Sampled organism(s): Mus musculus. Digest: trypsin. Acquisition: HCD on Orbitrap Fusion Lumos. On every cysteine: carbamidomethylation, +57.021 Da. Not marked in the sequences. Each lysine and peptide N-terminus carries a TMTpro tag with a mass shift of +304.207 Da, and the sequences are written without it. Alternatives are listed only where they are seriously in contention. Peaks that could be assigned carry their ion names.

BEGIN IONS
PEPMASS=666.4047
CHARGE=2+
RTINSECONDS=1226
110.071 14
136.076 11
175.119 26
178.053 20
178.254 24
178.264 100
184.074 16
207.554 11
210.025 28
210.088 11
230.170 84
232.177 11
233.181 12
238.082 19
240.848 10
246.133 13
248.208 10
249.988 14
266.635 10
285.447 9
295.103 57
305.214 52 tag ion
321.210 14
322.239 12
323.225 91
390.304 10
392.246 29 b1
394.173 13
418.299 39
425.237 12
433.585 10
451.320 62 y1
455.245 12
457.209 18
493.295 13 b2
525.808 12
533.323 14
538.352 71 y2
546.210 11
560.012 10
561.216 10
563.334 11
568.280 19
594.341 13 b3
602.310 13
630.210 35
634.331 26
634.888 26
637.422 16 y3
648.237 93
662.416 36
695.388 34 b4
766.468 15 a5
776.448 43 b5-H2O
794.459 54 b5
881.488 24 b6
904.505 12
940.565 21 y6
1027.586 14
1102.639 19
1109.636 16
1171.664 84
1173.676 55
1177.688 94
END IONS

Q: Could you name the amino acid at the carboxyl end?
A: Lysine [K].

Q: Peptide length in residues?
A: Residue count: 7.

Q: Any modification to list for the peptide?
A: No modifications to list.

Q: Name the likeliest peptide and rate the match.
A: STTTVSK (confidence 0.99)

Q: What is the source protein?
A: LIM domain-binding protein 3 (Ldb3, Q9JKS4), residues 501 to 507.